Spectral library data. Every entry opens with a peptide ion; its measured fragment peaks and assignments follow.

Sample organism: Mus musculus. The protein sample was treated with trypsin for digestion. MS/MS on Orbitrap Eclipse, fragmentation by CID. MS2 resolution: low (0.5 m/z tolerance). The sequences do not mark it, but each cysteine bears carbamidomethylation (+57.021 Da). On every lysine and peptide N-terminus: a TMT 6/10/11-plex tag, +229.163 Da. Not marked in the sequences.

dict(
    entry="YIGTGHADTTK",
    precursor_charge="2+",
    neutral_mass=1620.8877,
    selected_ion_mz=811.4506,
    peaks=[(230.17, 7), (365.21, 9, "a1"), (376.25, 16, "y1"), (392.69, 2), (393.22, 33, "b1"), (394.18, 2, "b1+i"), (477.37, 10, "y2"), (478.34, 7), (506.27, 28, "b2"), (507.25, 2, "b2+i"), (534.46, 4), (558.76, 3, "y9²⁺"), (560.25, 3, "y3-H2O"), (563.26, 14, "b3"), (577.24, 2), (578.33, 98, "y3"), (579.32, 8, "y3+i"), (606.41, 3), (615.29, 14, "y10²⁺"), (620.29, 3), (636.51, 6), (646.26, 2, "b4-H2O"), (652.25, 2), (664.23, 15, "b4"), (676.18, 2), (693.33, 22, "y4"), (694.49, 2, "y4+i"), (696.72, 3), (702.27, 2), (703.30, 3, "b5-H2O"), (721.32, 17, "b5"), (722.25, 2, "b5+i"), (723.54, 4), (724.53, 2), (725.87, 2), (732.70, 15), (734.01, 22), (747.32, 4, "y5-NH3"), (752.53, 2), (753.56, 2), (757.22, 2), (758.01, 17), (761.40, 2), (764.35, 28, "y5"), (765.30, 2, "y5+i"), (767.28, 2), (768.47, 5), (769.41, 3), (770.28, 3), (771.20, 3), (776.23, 2), (778.48, 3), (779.34, 33), (780.40, 19), (783.34, 2), (784.51, 2), (788.28, 2), (789.55, 38), (793.53, 30), (796.88, 3), (802.39, 54, "precursor-H2O²⁺"), (830.47, 8, "a6"), (857.53, 2), (858.50, 19, "b6"), (883.38, 2), (901.41, 20, "y6"), (929.41, 14, "b7"), (930.68, 2), (946.42, 2), (947.48, 2), (958.46, 25, "y7"), (1026.54, 4, "b8-H2O"), (1041.48, 2, "y8-H2O"), (1043.69, 2), (1044.51, 100, "b8"), (1059.49, 15, "y8"), (1060.62, 2, "y8+i"), (1072.43, 2), (1098.58, 4, "y9-H2O"), (1116.62, 58, "y9"), (1117.97, 2), (1127.44, 3, "b9-H2O"), (1145.60, 4, "b9"), (1202.50, 2), (1210.52, 2), (1211.61, 2, "y10-H2O"), (1228.47, 4, "b10-H2O"), (1229.59, 37, "y10"), (1246.70, 6, "b10"), (1264.44, 5), (1392.66, 14), (1446.67, 4), (1447.67, 2), (1448.49, 2), (1449.75, 5), (1463.61, 13), (1464.68, 27), (1465.69, 6), (1466.59, 23), (1467.79, 23)]
)
Posterior probability: 99%

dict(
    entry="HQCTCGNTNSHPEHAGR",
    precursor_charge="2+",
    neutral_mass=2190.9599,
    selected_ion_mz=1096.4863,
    peaks=[(380.37, 14), (440.09, 23, "y4"), (564.25, 17), (666.21, 90, "y6"), (677.85, 11), (693.42, 15), (700.37, 10), (784.11, 25), (807.73, 10), (826.69, 14), (838.42, 18), (852.62, 12), (853.85, 18), (879.80, 12), (885.83, 16), (894.20, 13), (904.12, 33), (904.93, 13), (905.92, 18), (910.67, 10), (923.92, 17), (934.07, 16), (945.37, 10, "a6 or b14²⁺"), (947.12, 25), (959.12, 18), (960.66, 17), (980.94, 17), (982.23, 19), (983.26, 20), (986.12, 11), (988.62, 17), (990.31, 19), (994.12, 13), (995.79, 24), (999.05, 18), (999.61, 32), (1000.37, 100), (1001.36, 12), (1004.14, 14), (1009.28, 17), (1016.41, 42), (1017.61, 22), (1018.36, 43), (1018.91, 17), (1021.15, 11), (1024.28, 11), (1025.20, 15), (1026.10, 19), (1028.27, 11), (1030.18, 20), (1030.83, 23), (1031.56, 25), (1033.24, 13), (1034.04, 10), (1039.52, 11), (1040.20, 11), (1041.53, 11), (1047.33, 27), (1048.51, 78), (1049.73, 12), (1050.26, 10), (1052.70, 44), (1057.72, 43), (1058.35, 14), (1060.36, 17), (1064.11, 10), (1064.93, 21), (1066.82, 12), (1068.48, 12), (1072.91, 23), (1073.90, 12), (1075.23, 10), (1076.69, 25), (1078.36, 89), (1080.63, 11), (1114.21, 21), (1115.52, 14), (1180.24, 14), (1233.48, 19), (1240.68, 16), (1276.49, 17, "y12"), (1302.38, 12, "b9"), (1356.29, 12), (1389.39, 19, "b10"), (1401.48, 12), (1419.42, 17, "y13-NH3"), (1435.97, 16), (1436.42, 34, "y13"), (1464.69, 12), (1509.19, 30), (1514.12, 10), (1526.51, 91, "b11"), (1537.45, 14, "y14"), (1562.53, 13), (1678.88, 14), (1680.26, 13), (1697.59, 13, "y15"), (1735.24, 11), (1752.61, 16, "b13"), (1825.55, 23, "y16")]
)
Posterior probability: 99%